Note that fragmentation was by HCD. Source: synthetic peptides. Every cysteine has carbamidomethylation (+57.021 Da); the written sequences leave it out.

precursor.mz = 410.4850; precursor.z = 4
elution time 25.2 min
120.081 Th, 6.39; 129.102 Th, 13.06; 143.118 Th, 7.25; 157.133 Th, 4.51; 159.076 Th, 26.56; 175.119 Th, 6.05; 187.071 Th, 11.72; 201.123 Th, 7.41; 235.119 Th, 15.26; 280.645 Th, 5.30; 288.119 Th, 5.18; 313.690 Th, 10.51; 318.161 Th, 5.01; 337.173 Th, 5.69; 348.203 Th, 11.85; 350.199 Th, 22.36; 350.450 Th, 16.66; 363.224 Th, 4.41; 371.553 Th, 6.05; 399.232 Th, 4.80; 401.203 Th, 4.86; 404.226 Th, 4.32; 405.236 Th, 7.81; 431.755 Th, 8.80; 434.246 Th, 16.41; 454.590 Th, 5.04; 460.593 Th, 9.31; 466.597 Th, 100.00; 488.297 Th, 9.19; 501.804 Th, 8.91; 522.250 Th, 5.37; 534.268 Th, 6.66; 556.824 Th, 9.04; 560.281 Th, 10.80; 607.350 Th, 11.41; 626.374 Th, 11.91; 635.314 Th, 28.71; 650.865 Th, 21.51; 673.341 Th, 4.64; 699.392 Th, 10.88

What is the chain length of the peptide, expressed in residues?
It has 15 residues.

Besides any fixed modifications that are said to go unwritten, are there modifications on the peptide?
Negative.

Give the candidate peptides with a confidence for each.
* AGLPSTHLHVPTPRR [near certain, 99%]

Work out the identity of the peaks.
{"175.12": "y1", "313.69": "y5++", "350.20": "y12++++", "350.45": "y12++++ isotope", "363.22": "y6++", "371.55": "y9+++", "405.24": "y10+++", "431.76": "y7++", "434.25": "y11+++", "466.60": "y12+++", "488.30": "y8++", "556.82": "y9++", "607.35": "y10++", "626.37": "y5", "650.87": "y11++", "673.34": "PSTHLH internal", "699.39": "y12++"}